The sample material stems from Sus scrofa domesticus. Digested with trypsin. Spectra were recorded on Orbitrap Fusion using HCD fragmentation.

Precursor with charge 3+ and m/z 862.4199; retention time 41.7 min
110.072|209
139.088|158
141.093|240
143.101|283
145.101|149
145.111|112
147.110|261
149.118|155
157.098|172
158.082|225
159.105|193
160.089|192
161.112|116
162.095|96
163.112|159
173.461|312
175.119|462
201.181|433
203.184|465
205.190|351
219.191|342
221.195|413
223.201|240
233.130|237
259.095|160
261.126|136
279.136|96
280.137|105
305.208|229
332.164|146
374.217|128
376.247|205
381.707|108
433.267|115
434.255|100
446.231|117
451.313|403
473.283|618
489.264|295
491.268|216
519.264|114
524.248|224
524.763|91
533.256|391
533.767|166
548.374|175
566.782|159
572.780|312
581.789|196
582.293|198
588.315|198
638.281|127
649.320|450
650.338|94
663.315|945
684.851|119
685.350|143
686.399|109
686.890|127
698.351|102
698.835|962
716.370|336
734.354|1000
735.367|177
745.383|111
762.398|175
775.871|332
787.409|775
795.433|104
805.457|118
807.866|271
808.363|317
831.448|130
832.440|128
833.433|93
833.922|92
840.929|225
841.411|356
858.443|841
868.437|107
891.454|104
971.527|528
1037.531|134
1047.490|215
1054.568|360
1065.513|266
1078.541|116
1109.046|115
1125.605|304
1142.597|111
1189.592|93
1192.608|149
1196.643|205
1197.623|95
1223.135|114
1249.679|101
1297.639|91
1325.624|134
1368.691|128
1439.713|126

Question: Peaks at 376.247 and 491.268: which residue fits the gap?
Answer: The residue mass of aspartate (D) is 115.027, which matches the gap of 115.021.

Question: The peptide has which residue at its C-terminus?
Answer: R, that is, arginine.

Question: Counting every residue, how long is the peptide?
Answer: It has 21 residues.

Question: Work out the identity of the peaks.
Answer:
y1 175.119
y3 374.217
y4 473.283
y5 588.315
y6 716.370
y7 787.409
y8 858.443
y9 971.527
y11 1189.592
b1 376.247
b2 491.268
b4 762.398
b4 2+ 381.707
b5 891.454
b5 2+ 446.231
b7 1065.513
b7 2+ 533.256
b8 2+ 581.789
b9 1325.624
b9 2+ 663.315
b10 2+ 698.835
b11 2+ 734.354
b12 2+ 807.866
y6-H2O 698.351
y8-NH3 841.411
y10-CH4SO 1054.568
y11-CH4SO 1125.605
y12-CH4SO 1196.643
b4-NH3 745.383
b7-H2O 1047.490
b7-H2O 2+ 524.248
b8-H2O 2+ 572.780
a9 1297.639
int PY-CO 233.130
int PY 261.126
int AM(ox)L 332.164
b8 2+ isotope 582.293
b12 2+ isotope 808.363

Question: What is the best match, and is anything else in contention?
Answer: (itraq8)-ADRDESSPYAAM(ox)LAAQDVAQR
How sure: confident

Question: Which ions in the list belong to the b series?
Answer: b1, b2, b4, b5, b7, b8, b9, b10, b11 and b12.

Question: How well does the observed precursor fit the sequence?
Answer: The calculated m/z equals 862.4238; accordingly, the error equals -4.5 ppm.

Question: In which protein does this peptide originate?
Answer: Small ribosomal subunit protein uS11 (A0A480LZC2), residues 64 to 84; number of other genes with the same peptide: 1.